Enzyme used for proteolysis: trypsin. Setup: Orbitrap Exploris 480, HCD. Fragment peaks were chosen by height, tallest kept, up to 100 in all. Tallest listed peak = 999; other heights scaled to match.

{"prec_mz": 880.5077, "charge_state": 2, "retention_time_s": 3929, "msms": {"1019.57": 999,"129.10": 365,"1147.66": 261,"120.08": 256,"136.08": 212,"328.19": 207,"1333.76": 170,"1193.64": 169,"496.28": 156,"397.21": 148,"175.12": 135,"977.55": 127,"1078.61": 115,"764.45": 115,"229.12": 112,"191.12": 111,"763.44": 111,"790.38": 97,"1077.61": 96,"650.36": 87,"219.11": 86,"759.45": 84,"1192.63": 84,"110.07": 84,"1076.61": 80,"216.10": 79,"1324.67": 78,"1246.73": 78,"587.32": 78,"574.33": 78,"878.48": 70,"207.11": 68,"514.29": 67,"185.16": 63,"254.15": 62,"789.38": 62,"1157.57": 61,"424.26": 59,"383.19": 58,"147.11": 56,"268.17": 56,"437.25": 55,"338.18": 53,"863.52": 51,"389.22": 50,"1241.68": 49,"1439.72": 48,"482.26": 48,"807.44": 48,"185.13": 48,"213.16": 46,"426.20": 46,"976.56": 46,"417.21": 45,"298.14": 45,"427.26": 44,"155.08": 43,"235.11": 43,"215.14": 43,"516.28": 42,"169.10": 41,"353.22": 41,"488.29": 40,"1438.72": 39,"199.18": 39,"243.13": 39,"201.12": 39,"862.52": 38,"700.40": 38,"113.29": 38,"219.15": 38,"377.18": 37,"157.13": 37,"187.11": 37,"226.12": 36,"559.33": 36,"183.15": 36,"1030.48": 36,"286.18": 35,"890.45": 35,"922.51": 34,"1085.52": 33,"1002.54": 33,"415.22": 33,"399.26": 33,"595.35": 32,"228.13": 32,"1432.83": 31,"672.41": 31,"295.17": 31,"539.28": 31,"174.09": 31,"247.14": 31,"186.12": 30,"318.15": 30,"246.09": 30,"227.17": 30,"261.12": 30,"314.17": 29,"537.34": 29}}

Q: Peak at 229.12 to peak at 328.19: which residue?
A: Gap: 99.07 | Match: valine (V) | Residue mass: 99.07

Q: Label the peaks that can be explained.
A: immonium F at 120.08 | immonium Y at 136.08 | y1 at 175.12 | a2 at 201.12 | b2 at 229.12 | VVS-H2O internal at 268.17 | VVS internal at 286.18 | DVV internal at 314.17 | b3 at 328.19 | KPY internal at 389.22 | a4 at 399.26 | b4 at 427.26 | VKPY internal at 488.29 | b5-H2O at 496.28 | b5 at 514.29 | y10 2+ at 574.33 | b6-H2O at 595.35 | y7 at 759.45 | y8 at 922.51 | y9-NH3 at 1002.54 | y9 at 1019.57 | y10 at 1147.66 | y11 at 1246.73 | y12 at 1333.76 | y13 at 1432.83

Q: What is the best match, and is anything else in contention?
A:
1. IDVVSVKPYPVFLGAR	0.99

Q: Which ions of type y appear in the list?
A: y1, y7, y8, y9, y10, y11, y12 and y13.

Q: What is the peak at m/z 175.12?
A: Peak m/z 175.12 -> y1: the last residue (R), charge 1+.

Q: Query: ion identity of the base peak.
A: m/z 1019.57 is due to y9, that is, the last 9 residues (PYPVFLGAR), charge 1+.